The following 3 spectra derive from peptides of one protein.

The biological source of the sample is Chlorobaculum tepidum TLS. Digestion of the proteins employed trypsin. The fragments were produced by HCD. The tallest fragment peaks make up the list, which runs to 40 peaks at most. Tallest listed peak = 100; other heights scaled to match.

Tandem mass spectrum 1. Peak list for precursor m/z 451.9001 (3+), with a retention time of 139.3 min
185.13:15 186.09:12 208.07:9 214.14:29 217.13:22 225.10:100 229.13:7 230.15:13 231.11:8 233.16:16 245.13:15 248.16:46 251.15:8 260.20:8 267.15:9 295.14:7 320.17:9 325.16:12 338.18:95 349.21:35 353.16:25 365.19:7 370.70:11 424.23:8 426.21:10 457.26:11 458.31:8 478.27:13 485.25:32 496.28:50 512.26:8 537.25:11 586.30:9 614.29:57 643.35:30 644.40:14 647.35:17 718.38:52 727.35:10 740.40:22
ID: SHIFEPFFTTK
Probability: 0.99
Explained peaks: 217.13 [internal PF-CO], 225.10 [b2], 230.15 [y2-H2O], 245.13 [internal PF], 248.16 [y2], 251.15 [internal HI], 267.15 [internal FF-CO], 295.14 [internal FF], 320.17 [b3-H2O], 338.18 [b3], 349.21 [y3], 370.70 [y6++], 457.26 [a4], 478.27 [y4-H2O], 485.25 [b4], 496.28 [y4], 586.30 [a5], 614.29 [b5], 643.35 [y5], 740.40 [y6]

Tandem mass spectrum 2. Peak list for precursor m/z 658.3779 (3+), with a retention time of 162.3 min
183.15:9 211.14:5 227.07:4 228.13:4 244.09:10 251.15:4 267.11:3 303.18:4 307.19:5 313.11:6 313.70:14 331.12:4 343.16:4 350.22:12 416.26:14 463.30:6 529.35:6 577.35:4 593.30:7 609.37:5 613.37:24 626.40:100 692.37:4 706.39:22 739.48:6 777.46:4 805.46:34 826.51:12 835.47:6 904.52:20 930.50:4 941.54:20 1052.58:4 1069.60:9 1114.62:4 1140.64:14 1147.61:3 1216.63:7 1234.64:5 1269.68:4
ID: LVHINEVVQDSLPILQR
Probability: 0.99
Explained peaks: 183.15 [internal LP-CO], 211.14 [internal LP], 228.13 [internal IN], 244.09 [internal NE], 251.15 [internal HI], 303.18 [y2], 313.11 [internal QDS-H2O], 313.70 [y5++], 331.12 [internal QDS], 343.16 [internal NEV], 350.22 [b3], 416.26 [y3], 463.30 [b4], 529.35 [y4], 577.35 [b5], 609.37 [y5-NH3], 626.40 [y5], 706.39 [b6], 739.48 [y6], 777.46 [a7], 805.46 [b7], 826.51 [y7], 904.52 [b8], 941.54 [y8], 1052.58 [y9-NH3], 1069.60 [y9], 1147.61 [b10], 1216.63 [b11-H2O], 1234.64 [b11]
Likely also present: VALATIHEPLSMVPELVR, 3+, precursor 659.04. Ions: 613.37 [y5], 835.47 [b8], 930.50 [y8], 1140.64 [y10], 1269.68 [y11]

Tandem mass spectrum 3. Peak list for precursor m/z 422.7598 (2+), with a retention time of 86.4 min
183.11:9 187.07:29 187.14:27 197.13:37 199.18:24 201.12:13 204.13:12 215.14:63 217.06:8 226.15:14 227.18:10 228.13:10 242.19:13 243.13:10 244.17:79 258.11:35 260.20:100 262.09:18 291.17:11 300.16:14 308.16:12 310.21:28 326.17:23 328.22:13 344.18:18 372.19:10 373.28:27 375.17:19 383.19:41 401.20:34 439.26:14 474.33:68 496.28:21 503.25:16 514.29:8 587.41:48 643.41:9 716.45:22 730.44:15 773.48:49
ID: AGEITILK
Probability: 0.99
Explained peaks: 242.19 [y2-H2O], 258.11 [b3], 260.20 [y2], 300.16 [internal GEI], 310.21 [internal ITI-H2O], 326.17 [internal EIT-H2O], 328.22 [internal ITI], 344.18 [internal EIT], 373.28 [y3], 401.20 [internal GEIT], 474.33 [y4], 587.41 [y5], 716.45 [y6], 773.48 [y7]

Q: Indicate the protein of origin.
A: histidine kinase (CT1396, Q8KCL9).

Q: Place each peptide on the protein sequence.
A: AGEITILK (214-221), LVHINEVVQDSLPILQR (509-525), SHIFEPFFTTK (615-625).

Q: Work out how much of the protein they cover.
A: covered=36; length=808 residues; coverage=4%